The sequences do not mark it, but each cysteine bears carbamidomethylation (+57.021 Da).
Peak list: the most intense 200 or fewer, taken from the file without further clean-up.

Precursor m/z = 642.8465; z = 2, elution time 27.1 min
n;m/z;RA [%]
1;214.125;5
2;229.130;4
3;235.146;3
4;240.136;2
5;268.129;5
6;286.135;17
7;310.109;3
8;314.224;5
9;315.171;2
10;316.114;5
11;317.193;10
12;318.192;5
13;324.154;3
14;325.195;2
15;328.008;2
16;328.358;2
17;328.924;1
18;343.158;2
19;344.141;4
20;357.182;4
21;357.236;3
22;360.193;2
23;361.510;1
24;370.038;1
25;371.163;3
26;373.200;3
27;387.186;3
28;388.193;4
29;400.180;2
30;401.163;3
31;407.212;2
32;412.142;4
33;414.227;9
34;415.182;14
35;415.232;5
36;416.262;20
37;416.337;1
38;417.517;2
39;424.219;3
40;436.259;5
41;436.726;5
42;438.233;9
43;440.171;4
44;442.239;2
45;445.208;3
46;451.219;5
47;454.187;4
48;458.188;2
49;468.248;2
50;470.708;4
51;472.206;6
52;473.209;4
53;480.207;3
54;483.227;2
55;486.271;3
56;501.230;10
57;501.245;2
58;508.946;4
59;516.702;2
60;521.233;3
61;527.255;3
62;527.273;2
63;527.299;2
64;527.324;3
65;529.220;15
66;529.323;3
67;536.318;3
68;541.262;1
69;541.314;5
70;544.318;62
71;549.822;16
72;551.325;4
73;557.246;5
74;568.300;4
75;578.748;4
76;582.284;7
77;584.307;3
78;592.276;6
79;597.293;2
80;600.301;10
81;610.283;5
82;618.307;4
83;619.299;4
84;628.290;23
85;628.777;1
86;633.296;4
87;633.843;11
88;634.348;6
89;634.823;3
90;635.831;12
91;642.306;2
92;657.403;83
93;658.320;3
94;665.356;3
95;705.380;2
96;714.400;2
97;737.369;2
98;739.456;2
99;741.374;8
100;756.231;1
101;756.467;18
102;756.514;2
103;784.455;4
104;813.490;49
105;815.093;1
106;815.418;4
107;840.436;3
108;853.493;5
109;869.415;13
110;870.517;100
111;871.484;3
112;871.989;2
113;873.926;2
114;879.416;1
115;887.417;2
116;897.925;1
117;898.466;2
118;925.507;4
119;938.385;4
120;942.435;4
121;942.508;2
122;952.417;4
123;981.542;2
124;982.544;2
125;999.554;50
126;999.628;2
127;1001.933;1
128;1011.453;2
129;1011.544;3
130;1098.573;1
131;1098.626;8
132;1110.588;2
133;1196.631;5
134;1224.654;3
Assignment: ADVEGGVIQVAAR (99%)
Mods: none | Precursor mass error: -3.8 ppm | Intensity explained: 64% | Cleavages seen: 10 of 12 | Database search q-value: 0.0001 | Taxon: Caulobacter vibrioides | Neutral mass: 1283.678 Da | Stretches of unproven order: A1-D2
Matched peaks:
* 317.19 = y3
* 416.26 = y4
* 544.32 = y5
* 657.40 = y6
* 756.47 = y7
* 813.49 = y8
* 870.52 = y9
* 999.55 = y10
* 1098.63 = y11
* 549.82 = y11^2
* 286.14 = b3
* 415.18 = b4
* 472.21 = b5
* 529.22 = b6
* 628.29 = b7
* 741.37 = b8
* 1110.59 = b12
* 229.13 = y2-NH3
* 527.30 = y5-NH3
* 739.46 = y7-NH3
* 853.49 = y9-NH3
* 981.54 = y10-H2O
* 982.54 = y10-NH3
* 1196.63 = y12-NH3
* 268.13 = b3-H2O
* 454.19 = b5-H2O
* 610.28 = b7-H2O
* 387.19 = a4
* 501.23 = a6
* 600.30 = a7
* 633.84 = precursor-H2O^2
* 343.16 = int(VEGG)
* 344.14 = int(DVE)
* 401.16 = int(DVEG)
* 634.35 = precursor-H2O^2 M+1

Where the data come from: The biological source of the sample is Caulobacter vibrioides NA1000. Sample details: strain: NA1000; medium: PYE. The sample was digested using trypsin. The measurements were made on timsTOF Pro.